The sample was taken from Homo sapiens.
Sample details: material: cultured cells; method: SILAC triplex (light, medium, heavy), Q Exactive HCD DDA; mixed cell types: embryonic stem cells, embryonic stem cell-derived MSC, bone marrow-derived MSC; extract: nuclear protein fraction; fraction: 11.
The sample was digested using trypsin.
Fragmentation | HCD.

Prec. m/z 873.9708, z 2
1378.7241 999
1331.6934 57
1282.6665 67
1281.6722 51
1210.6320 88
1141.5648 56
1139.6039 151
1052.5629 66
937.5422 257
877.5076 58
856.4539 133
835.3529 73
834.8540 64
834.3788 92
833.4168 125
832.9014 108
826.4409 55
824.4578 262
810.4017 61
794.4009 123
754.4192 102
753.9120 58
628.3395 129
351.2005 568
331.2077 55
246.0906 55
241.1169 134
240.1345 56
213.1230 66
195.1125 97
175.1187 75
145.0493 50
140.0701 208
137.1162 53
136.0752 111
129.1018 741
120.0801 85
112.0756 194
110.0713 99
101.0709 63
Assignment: (+42.01)-PTKPAASDLPVPAEGVR (prob. 99%)
Precursor mass error: -2.4 ppm
Bonds covered: 12 of 16
Protein: Caldesmon (CALD1, Q05682)
Location: 694-710
Protein's organism: Homo sapiens
Neutral mass: 1745.927 Da
Stretches of unproven order: P10-V11, P12-E14, G15-V16
Fragment annotation:
y14	1378.7241
b3-H2O	351.2005
y8	824.4578
y9	937.5422
b1	140.0701
a1	112.0756
y11	1139.6039
b2	241.1169
y6	628.3395
y15^2 13C	754.4192
y12	1210.6320
y1	175.1187
y13 13C	1282.6665
a2	213.1230
y10	1052.5629
b8	810.4017
y15^2	753.9120
int(PAA)	240.1345
y3	331.2077
y13	1281.6722